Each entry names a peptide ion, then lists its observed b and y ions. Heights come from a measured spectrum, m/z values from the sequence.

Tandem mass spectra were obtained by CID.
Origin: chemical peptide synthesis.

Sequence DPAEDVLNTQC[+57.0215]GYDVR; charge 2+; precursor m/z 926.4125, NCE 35
```text
mz[274.187] = 82 = y2
mz[284.124] = 28 = b3
mz[389.214] = 260 = y3
mz[413.167] = 206 = b4
mz[528.194] = 175 = b5
mz[552.278] = 86 = y4
mz[609.299] = 352 = y5
mz[613.285] = 9 = y10++
mz[627.262] = 647 = b6
mz[662.819] = 16 = y11++
mz[720.333] = 36 = y12++
mz[740.346] = 879 = b7
mz[769.330] = 541 = y6
mz[784.854] = 24 = y13++
mz[854.389] = 380 = b8
mz[897.388] = 484 = y7
mz[955.437] = 284 = b9
mz[998.436] = 459 = y8
mz[1083.495] = 233 = b10
mz[1112.479] = 999 = y9
mz[1225.563] = 620 = y10
mz[1243.526] = 142 = b11
mz[1300.547] = 45 = b12
mz[1324.631] = 195 = y11
mz[1439.658] = 167 = y12
mz[1463.611] = 175 = b13
mz[1568.701] = 43 = y13
mz[1578.638] = 121 = b14
mz[1677.706] = 83 = b15
```

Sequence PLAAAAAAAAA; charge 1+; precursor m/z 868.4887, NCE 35
```text
mz[282.181] = 10 = b3
mz[353.218] = 23 = b4
mz[374.203] = 1 = y5
mz[424.255] = 46 = b5
mz[445.241] = 3 = y6
mz[495.293] = 99 = b6
mz[516.278] = 4 = y7
mz[566.330] = 227 = b7
mz[587.315] = 3 = y8
mz[637.367] = 446 = b8
mz[658.352] = 4 = y9
mz[708.404] = 874 = b9
mz[771.436] = 1 = y10
mz[779.441] = 999 = b10
```

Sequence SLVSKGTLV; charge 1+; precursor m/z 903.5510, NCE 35
```text
mz[300.192] = 22 = b3
mz[332.218] = 1 = y3
mz[387.224] = 54 = b4
mz[389.239] = 5 = y4
mz[515.319] = 87 = b5
mz[517.334] = 148 = y5
mz[572.340] = 92 = b6
mz[604.366] = 269 = y6
mz[673.388] = 264 = b7
mz[703.435] = 99 = y7
mz[786.472] = 999 = b8
mz[816.519] = 7 = y8
```

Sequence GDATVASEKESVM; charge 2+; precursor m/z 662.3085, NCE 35
```text
mz[244.093] = 6 = b3
mz[249.127] = 64 = y2
mz[336.159] = 20 = y3
mz[345.140] = 44 = b4
mz[405.189] = 1 = y7++
mz[430.211] = 6 = b9++
mz[444.209] = 153 = b5
mz[465.201] = 25 = y4
mz[490.242] = 58 = y9++
mz[494.733] = 20 = b10++
mz[515.246] = 126 = b6
mz[538.249] = 121 = b11++
mz[540.766] = 27 = y10++
mz[576.284] = 24 = y11++
mz[587.783] = 999 = b12++
mz[593.296] = 116 = y5
mz[602.278] = 52 = b7
mz[633.798] = 6 = y12++
mz[722.339] = 110 = y6
mz[731.321] = 102 = b8
mz[809.371] = 307 = y7
mz[859.416] = 48 = b9
mz[880.408] = 516 = y8
mz[979.477] = 84 = y9
mz[988.458] = 109 = b10
mz[1075.490] = 322 = b11
mz[1080.524] = 19 = y10
mz[1151.561] = 1 = y11
mz[1174.559] = 403 = b12
```

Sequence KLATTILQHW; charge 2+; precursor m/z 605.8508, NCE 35
```text
mz[205.097] = 84 = y1
mz[242.186] = 90 = b2
mz[258.163] = 2 = b5++
mz[313.223] = 80 = b3
mz[342.156] = 477 = y2
mz[348.695] = 3 = y5++
mz[371.247] = 8 = b7++
mz[399.219] = 19 = y6++
mz[414.271] = 55 = b4
mz[435.276] = 16 = b8++
mz[470.215] = 89 = y3
mz[485.261] = 11 = y8++
mz[503.806] = 999 = b9++
mz[515.319] = 71 = b5
mz[583.299] = 590 = y4
mz[628.403] = 238 = b6
mz[696.383] = 198 = y5
mz[741.487] = 233 = b7
mz[797.430] = 245 = y6
mz[869.545] = 691 = b8
mz[898.478] = 279 = y7
mz[969.515] = 705 = y8
mz[1006.604] = 283 = b9
mz[1082.599] = 529 = y9
```

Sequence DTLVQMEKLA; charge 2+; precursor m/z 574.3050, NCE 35
```text
mz[203.139] = 88 = y2
mz[217.082] = 18 = b2
mz[296.162] = 3 = y5++
mz[330.166] = 98 = b3
mz[331.234] = 99 = y3
mz[360.191] = 9 = y6++
mz[409.726] = 7 = y7++
mz[429.234] = 195 = b4
mz[460.277] = 80 = y4
mz[466.268] = 29 = y8++
mz[473.239] = 575 = b8++
mz[529.781] = 999 = b9++
mz[557.293] = 140 = b5
mz[591.317] = 95 = y5
mz[688.333] = 78 = b6
mz[719.376] = 236 = y6
mz[817.376] = 278 = b7
mz[818.444] = 182 = y7
mz[931.528] = 45 = y8
mz[945.471] = 739 = b8
mz[1032.576] = 1 = y9
mz[1058.555] = 80 = b9
```

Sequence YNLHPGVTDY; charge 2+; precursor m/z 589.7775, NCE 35
```text
mz[182.081] = 171 = y1
mz[278.114] = 300 = b2
mz[297.108] = 273 = y2
mz[313.158] = 1 = b5++
mz[391.198] = 100 = b3
mz[391.203] = 100 = b7++
mz[398.156] = 264 = y3
mz[441.727] = 31 = b8++
mz[451.224] = 3 = y8++
mz[497.224] = 15 = y4
mz[499.241] = 668 = b9++
mz[508.246] = 28 = y9++
mz[528.257] = 888 = b4
mz[554.246] = 17 = y5
mz[625.309] = 17 = b5
mz[651.298] = 999 = y6
mz[682.331] = 34 = b6
mz[781.399] = 921 = b7
mz[788.357] = 291 = y7
mz[882.447] = 420 = b8
mz[901.441] = 388 = y8
mz[997.474] = 545 = b9
mz[1015.484] = 92 = y9
```